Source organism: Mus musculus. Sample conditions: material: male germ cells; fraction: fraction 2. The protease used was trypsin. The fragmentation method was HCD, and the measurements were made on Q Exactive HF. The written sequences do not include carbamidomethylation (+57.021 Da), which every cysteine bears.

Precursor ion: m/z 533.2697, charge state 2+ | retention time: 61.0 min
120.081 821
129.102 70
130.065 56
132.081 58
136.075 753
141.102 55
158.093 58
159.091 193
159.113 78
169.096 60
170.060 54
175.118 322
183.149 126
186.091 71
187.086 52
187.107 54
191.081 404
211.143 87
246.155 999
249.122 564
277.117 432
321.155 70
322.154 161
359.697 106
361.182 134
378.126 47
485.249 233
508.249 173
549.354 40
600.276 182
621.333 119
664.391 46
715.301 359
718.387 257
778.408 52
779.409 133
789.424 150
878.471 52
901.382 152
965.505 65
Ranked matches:
1) FEAPLFN(deam)AR - 99%
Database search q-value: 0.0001
Protein match: NADH-ubiquinone oxidoreductase 75 kDa subunit, mitochondrial (Ndufs1, Q91VD9)
Position in protein: 409-417
Annotation: {"y2": 246.155, "Imm-F": 120.081, "a2": 249.122, "b2": 277.117, "y1": 175.118, "y6": 718.387, "y4": 508.249, "y7": 789.424, "y3": 361.182, "internal-PL-CO": 183.149, "y5": 621.333, "y6++": 359.697, "internal-PL": 211.143, "internal-AP": 169.096, "y1-NH3": 158.093, "internal-AP-CO": 141.102}